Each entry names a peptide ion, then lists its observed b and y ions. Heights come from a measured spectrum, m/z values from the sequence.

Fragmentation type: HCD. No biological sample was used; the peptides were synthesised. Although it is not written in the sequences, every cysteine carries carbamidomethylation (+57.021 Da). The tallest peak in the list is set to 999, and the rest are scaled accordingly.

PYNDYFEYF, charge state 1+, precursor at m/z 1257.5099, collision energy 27
x=261.123; height=120; ion=b2 | x=375.166; height=360; ion=b3 | x=490.193; height=999; ion=b4 | x=653.257; height=440; ion=b5
x=800.325; height=220; ion=b6 | x=929.368; height=490; ion=b7 | x=1092.431; height=190; ion=b8

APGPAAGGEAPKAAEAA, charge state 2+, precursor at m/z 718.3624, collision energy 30
x=161.092; height=110; ion=y2 | x=169.097; height=320; ion=b2 | x=226.119; height=290; ion=b3 | x=323.171; height=320; ion=b4
x=361.172; height=50; ion=y4 | x=394.208; height=480; ion=b5 | x=432.209; height=50; ion=y5 | x=465.246; height=490; ion=b6
x=502.762; height=80; ion=b12^2 | x=522.267; height=100; ion=b7 | x=538.280; height=320; ion=b13^2 | x=560.304; height=50; ion=y6
x=573.799; height=80; ion=b14^2 | x=579.289; height=60; ion=b8 | x=605.807; height=410; ion=y14^2 | x=634.318; height=250; ion=y15^2
x=638.320; height=480; ion=b15^2 | x=657.357; height=490; ion=y7 | x=673.839; height=390; ion=b16^2 | x=682.844; height=999; ion=y16^2
x=708.331; height=450; ion=b9 | x=728.394; height=200; ion=y8 | x=779.368; height=969; ion=b10 | x=857.436; height=50; ion=y9
x=876.421; height=50; ion=b11 | x=914.458; height=150; ion=y10 | x=971.479; height=599; ion=y11 | x=1004.516; height=100; ion=b12
x=1042.516; height=260; ion=y12 | x=1075.553; height=70; ion=b13 | x=1113.553; height=100; ion=y13 | x=1210.606; height=70; ion=y14
x=1267.628; height=300; ion=y15 | x=1275.633; height=20; ion=b15

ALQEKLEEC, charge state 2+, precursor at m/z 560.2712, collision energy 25
x=179.048; height=649; ion=y1 | x=185.128; height=500; ion=b2 | x=308.091; height=230; ion=y2 | x=313.187; height=180; ion=b3
x=437.134; height=40; ion=y3 | x=442.230; height=70; ion=b4 | x=468.211; height=679; ion=y7^2 | x=471.251; height=30; ion=b8^2
x=524.753; height=170; ion=y8^2 | x=550.218; height=60; ion=y4 | x=570.325; height=40; ion=b5 | x=678.313; height=220; ion=y5
x=683.409; height=90; ion=b6 | x=807.355; height=659; ion=y6 | x=812.451; height=320; ion=b7 | x=935.414; height=999; ion=y7
x=941.494; height=460; ion=b8 | x=1048.498; height=20; ion=y8

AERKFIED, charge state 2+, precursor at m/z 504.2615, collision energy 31
x=134.045; height=197; ion=y1 | x=201.087; height=106; ion=b2 | x=263.087; height=379; ion=y2 | x=316.679; height=151; ion=b5^2
x=357.188; height=121; ion=b3 | x=373.221; height=454; ion=b6^2 | x=376.171; height=91; ion=y3 | x=404.222; height=272; ion=y6^2
x=437.743; height=939; ion=b7^2 | x=468.743; height=91; ion=y7^2 | x=485.283; height=272; ion=b4 | x=523.240; height=15; ion=y4
x=632.352; height=545; ion=b5 | x=651.335; height=45; ion=y5 | x=745.436; height=999; ion=b6 | x=807.436; height=61; ion=y6
x=874.478; height=91; ion=b7

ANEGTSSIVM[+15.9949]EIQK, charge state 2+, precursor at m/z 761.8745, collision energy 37
x=147.113; height=320; ion=y1 | x=186.087; height=999; ion=b2 | x=275.171; height=450; ion=y2 | x=315.130; height=180; ion=b3
x=372.151; height=200; ion=b4 | x=388.255; height=270; ion=y3 | x=517.298; height=360; ion=y4 | x=664.333; height=450; ion=y5
x=763.402; height=629; ion=y6 | x=876.486; height=160; ion=y7 | x=963.518; height=280; ion=y8 | x=1050.550; height=170; ion=y9
x=1208.619; height=190; ion=y11

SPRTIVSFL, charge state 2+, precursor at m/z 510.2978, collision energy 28
x=132.102; height=460; ion=y1 | x=279.170; height=519; ion=y2 | x=327.700; height=40; ion=b6^2 | x=341.193; height=20; ion=b3
x=366.202; height=80; ion=y3 | x=371.216; height=100; ion=b7^2 | x=442.241; height=20; ion=b4 | x=444.751; height=40; ion=b8^2
x=465.271; height=10; ion=y4 | x=555.325; height=190; ion=b5 | x=654.393; height=669; ion=b6 | x=741.425; height=999; ion=b7
x=888.494; height=639; ion=b8

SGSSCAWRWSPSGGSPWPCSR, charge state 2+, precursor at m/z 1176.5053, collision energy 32
x=175.119; height=575; ion=y1 | x=262.151; height=219; ion=y2 | x=519.234; height=876; ion=y4 | x=550.193; height=110; ion=b6
x=705.314; height=123; ion=y5 | x=736.272; height=137; ion=b7 | x=802.366; height=657; ion=y6 | x=808.873; height=123; ion=y14^2
x=889.398; height=233; ion=y7 | x=892.373; height=520; ion=b8 | x=901.913; height=150; ion=y15^2 | x=917.392; height=82; ion=b17^2
x=937.431; height=164; ion=y16^2 | x=946.420; height=82; ion=y8 | x=1003.441; height=192; ion=y9 | x=1017.447; height=82; ion=y17^2
x=1060.963; height=68; ion=y18^2 | x=1078.452; height=178; ion=b9 | x=1089.449; height=68; ion=b20^2 | x=1090.474; height=137; ion=y10
x=1104.479; height=82; ion=y19^2 | x=1165.484; height=424; ion=b10 | x=1187.526; height=999; ion=y11 | x=1274.558; height=698; ion=y12
x=1349.569; height=110; ion=b12 | x=1460.638; height=657; ion=y13 | x=1463.612; height=164; ion=b14 | x=1550.644; height=410; ion=b15
x=1833.776; height=479; ion=b17

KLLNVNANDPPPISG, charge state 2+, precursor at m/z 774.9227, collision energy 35
x=163.071; height=100; ion=y2 | x=242.186; height=60; ion=b2 | x=276.155; height=30; ion=y3 | x=355.270; height=120; ion=b3
x=373.208; height=320; ion=y4 | x=469.313; height=50; ion=b4 | x=470.261; height=999; ion=y5 | x=491.769; height=260; ion=b9^2
x=540.296; height=320; ion=b10^2 | x=567.314; height=789; ion=y6 | x=588.822; height=80; ion=b11^2 | x=637.349; height=30; ion=b12^2
x=682.425; height=70; ion=b6 | x=753.462; height=90; ion=b7 | x=867.505; height=120; ion=b8 | x=982.532; height=859; ion=b9
x=1079.584; height=150; ion=b10 | x=1176.637; height=30; ion=b11

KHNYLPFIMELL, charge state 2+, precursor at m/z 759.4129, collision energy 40
x=132.102; height=310; ion=y1 | x=245.186; height=539; ion=y2 | x=266.161; height=340; ion=b2 | x=374.229; height=20; ion=y3
x=377.206; height=270; ion=b6^2 | x=380.204; height=200; ion=b3 | x=450.740; height=629; ion=b7^2 | x=507.282; height=300; ion=b8^2
x=543.267; height=180; ion=b4 | x=572.802; height=60; ion=b9^2 | x=656.352; height=739; ion=b5 | x=753.404; height=90; ion=b6
x=900.473; height=999; ion=b7 | x=1013.557; height=589; ion=b8 | x=1144.597; height=120; ion=b9 | x=1273.640; height=90; ion=b10

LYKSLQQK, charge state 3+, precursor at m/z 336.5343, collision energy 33
x=147.113; height=250; ion=y1 | x=275.171; height=250; ion=y2 | x=277.155; height=20; ion=b2 | x=366.224; height=130; ion=y6^2
x=367.216; height=20; ion=b6^2 | x=403.230; height=120; ion=y3 | x=447.756; height=30; ion=y7^2 | x=492.282; height=20; ion=b4
x=516.314; height=180; ion=y4 | x=603.346; height=999; ion=y5 | x=605.366; height=40; ion=b5 | x=731.441; height=240; ion=y6

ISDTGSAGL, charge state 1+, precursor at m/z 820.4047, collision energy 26
x=189.123; height=70; ion=y2 | x=201.123; height=40; ion=b2 | x=260.160; height=100; ion=y3 | x=316.150; height=80; ion=b3
x=347.193; height=120; ion=y4 | x=404.214; height=260; ion=y5 | x=417.198; height=230; ion=b4 | x=474.219; height=280; ion=b5
x=505.262; height=400; ion=y6 | x=561.251; height=390; ion=b6 | x=620.289; height=200; ion=y7 | x=632.289; height=999; ion=b7
x=689.310; height=529; ion=b8 | x=707.321; height=190; ion=y8